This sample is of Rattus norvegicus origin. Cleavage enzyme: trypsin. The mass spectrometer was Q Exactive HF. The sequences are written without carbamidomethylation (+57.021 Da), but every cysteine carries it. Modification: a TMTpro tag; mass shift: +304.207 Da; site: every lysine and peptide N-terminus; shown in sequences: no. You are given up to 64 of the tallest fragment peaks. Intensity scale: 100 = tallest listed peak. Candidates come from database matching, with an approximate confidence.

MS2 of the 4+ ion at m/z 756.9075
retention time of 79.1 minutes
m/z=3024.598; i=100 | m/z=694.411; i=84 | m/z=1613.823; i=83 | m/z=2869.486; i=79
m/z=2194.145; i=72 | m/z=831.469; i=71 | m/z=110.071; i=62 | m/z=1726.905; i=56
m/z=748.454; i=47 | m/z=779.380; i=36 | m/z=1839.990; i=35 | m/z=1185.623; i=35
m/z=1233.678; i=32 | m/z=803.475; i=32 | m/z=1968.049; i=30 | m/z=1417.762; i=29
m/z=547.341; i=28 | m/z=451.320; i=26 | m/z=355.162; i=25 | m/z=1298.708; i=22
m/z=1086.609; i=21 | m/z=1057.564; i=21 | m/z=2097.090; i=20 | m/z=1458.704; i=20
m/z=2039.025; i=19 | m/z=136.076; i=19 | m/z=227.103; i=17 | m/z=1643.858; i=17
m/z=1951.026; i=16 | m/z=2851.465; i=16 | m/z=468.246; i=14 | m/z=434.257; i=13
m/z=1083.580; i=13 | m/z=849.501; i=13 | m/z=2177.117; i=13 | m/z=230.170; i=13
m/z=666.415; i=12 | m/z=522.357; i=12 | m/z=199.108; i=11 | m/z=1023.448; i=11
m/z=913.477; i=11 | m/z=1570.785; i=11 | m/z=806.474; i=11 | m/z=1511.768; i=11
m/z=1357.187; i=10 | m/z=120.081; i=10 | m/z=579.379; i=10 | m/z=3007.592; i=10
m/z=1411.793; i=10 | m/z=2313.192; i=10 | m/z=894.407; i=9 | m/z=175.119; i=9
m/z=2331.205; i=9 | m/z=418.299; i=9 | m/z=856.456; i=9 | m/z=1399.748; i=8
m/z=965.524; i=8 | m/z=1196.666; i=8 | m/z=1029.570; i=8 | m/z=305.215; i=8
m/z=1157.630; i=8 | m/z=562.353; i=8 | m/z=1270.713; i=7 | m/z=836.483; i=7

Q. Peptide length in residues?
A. Length: 21 residues.

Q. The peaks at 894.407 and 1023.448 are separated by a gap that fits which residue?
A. Measured gap 129.041 versus residue mass 129.043: a match to glutamate (E).

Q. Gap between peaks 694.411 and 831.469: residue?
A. That is a gap of 137.058, so it matches histidine (H) (residue mass 137.059).

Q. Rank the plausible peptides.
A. Q[Deamidated]LFHPEQLITGKEDAANNYAR
Confidence: very strong, 99%

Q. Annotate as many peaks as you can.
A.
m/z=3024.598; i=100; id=parent | m/z=694.411; i=84; id=b3 | m/z=1613.823; i=83; id=y12 | m/z=2869.486; i=79; id=unknown
m/z=2194.145; i=72; id=y17 | m/z=831.469; i=71; id=b4 | m/z=110.071; i=62; id=Imm-H | m/z=1726.905; i=56; id=y13
m/z=748.454; i=47; id=unknown | m/z=779.380; i=36; id=y7 | m/z=1839.990; i=35; id=y14 | m/z=1185.623; i=35; id=b7
m/z=1233.678; i=32; id=unknown | m/z=803.475; i=32; id=a4 | m/z=1968.049; i=30; id=y15 | m/z=1417.762; i=29; id=unknown
m/z=547.341; i=28; id=b2 | m/z=451.320; i=26; id=unknown | m/z=355.162; i=25; id=int. PEQ | m/z=1298.708; i=22; id=b8
m/z=1086.609; i=21; id=unknown | m/z=1057.564; i=21; id=b6 | m/z=2097.090; i=20; id=y16 | m/z=1458.704; i=20; id=unknown
m/z=2039.025; i=19; id=unknown | m/z=136.076; i=19; id=Imm-Y | m/z=227.103; i=17; id=int. PE | m/z=1643.858; i=17; id=unknown
m/z=1951.026; i=16; id=y15-NH3 | m/z=2851.465; i=16; id=unknown | m/z=468.246; i=14; id=int. PEQL | m/z=434.257; i=13; id=b1
m/z=1083.580; i=13; id=unknown | m/z=849.501; i=13; id=unknown | m/z=2177.117; i=13; id=y17-NH3 | m/z=230.170; i=13; id=unknown
m/z=666.415; i=12; id=a3 | m/z=522.357; i=12; id=unknown | m/z=199.108; i=11; id=int. PE-CO | m/z=1023.448; i=11; id=y9
m/z=913.477; i=11; id=unknown | m/z=1570.785; i=11; id=unknown | m/z=806.474; i=11; id=unknown | m/z=1511.768; i=11; id=unknown
m/z=1357.187; i=10; id=unknown | m/z=120.081; i=10; id=Imm-F | m/z=579.379; i=10; id=unknown | m/z=3007.592; i=10; id=unknown
m/z=1411.793; i=10; id=b9 | m/z=2313.192; i=10; id=y18-H2O | m/z=894.407; i=9; id=y8 | m/z=175.119; i=9; id=y1
m/z=2331.205; i=9; id=y18 | m/z=418.299; i=9; id=unknown | m/z=856.456; i=9; id=unknown | m/z=1399.748; i=8; id=unknown
m/z=965.524; i=8; id=unknown | m/z=1196.666; i=8; id=unknown | m/z=1029.570; i=8; id=a6 | m/z=305.215; i=8; id=whole tag
m/z=1157.630; i=8; id=a7 | m/z=562.353; i=8; id=int. KE | m/z=1270.713; i=7; id=a8 | m/z=836.483; i=7; id=unknown

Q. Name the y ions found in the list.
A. y1, y7, y8, y9, y12, y13, y14, y15, y16, y17 and y18.